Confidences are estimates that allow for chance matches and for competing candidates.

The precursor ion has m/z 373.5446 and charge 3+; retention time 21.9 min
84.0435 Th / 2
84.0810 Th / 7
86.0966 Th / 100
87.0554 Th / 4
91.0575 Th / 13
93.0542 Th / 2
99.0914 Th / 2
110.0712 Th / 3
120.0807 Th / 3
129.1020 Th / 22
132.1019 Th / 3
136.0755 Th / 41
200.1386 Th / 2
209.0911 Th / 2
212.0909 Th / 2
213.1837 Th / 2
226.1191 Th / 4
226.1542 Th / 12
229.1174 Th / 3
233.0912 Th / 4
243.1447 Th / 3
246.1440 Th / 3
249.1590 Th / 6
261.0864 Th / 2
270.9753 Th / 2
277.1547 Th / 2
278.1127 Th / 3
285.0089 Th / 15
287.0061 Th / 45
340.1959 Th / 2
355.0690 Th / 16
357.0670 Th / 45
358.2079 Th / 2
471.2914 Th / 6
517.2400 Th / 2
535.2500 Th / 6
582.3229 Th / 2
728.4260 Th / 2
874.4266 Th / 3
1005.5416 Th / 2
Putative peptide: IYNKEPKNI (confident, 99%)
Formula: C51H83N13O15; Calculated monoisotopic mass: 1117.6132 Da; Intensity explained: 52%; Cleavages seen: 6 of 8; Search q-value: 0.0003; Protein's organism: Homo sapiens; Measured neutral mass: 1117.612 Da
Assignments:
- 132.10: y1
- 246.14: y2
- 471.29: y4
- 728.43: y6
- 1005.54: y8
- 277.15: b2
- 229.12: y2-NH3
- 582.32: y5-H2O
- 249.16: a2
- 226.15: internal-PK
- 243.14: internal-NK
- 278.11: internal-YN
- 340.20: internal-PKN
- 535.25: internal-YNKE
- 84.04: imm(E-H2O)
- 84.08: imm(K-NH3)
- 86.10: imm(L/I)
- 87.06: imm(N)
- 136.08: imm(Y)

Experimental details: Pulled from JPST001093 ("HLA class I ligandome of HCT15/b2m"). Organism of origin: Homo sapiens. No protease was added before measurement. Tandem mass spectra were obtained on Q Exactive.